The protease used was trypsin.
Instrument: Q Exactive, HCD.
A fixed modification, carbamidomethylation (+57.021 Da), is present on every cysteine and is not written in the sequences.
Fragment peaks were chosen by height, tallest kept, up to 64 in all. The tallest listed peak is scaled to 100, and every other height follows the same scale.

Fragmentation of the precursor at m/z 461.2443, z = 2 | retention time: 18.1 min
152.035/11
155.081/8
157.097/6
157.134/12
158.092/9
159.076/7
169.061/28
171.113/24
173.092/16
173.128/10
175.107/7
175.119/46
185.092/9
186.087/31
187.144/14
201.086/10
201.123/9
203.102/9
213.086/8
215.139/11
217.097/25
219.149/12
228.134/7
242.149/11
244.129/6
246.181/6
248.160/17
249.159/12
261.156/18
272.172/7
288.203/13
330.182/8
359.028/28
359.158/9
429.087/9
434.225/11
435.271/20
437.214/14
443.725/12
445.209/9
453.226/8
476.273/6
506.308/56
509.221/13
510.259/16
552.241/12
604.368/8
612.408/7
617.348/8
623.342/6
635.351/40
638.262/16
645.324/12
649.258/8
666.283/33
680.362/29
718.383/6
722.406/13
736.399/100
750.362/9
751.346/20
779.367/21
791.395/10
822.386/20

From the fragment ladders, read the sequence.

Neutral mass 920.474 Da (precursor m/z 461.2443, 2+).

The y series is read from the C-terminus and starts from water plus a proton (19.018):
y1 175.119: +156.101 = R
y2 288.203: +113.084 = L/I
y3 435.271: +147.068 = F
y4 506.308: +71.037 = A
y5 635.351: +129.043 = E
y6 736.399: +101.048 = T
From the last y ion to the whole peptide (MH+): 185.08 = a mass that would fit A + N, or G + Q

What the steps support is <185.08>TEAFLR; they leave the rest open. Leu and Ile weigh the same, so both are written L.

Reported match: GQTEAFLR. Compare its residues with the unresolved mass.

The gap of 185.08 is GQ, calculated 185.080.
Whole peptide: calculated 920.472 Da, measured 920.474.

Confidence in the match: 0.99
Fragment matches: 175.12 [y1] | 288.20 [y2] | 435.27 [y3] | 506.31 [y4] | 635.35 [y5] | 736.40 [y6] | 186.09 [b2] | 718.38 [y6-H2O] | 169.06 [b2-NH3] | 158.09 [a2] | 359.16 [QTE internal]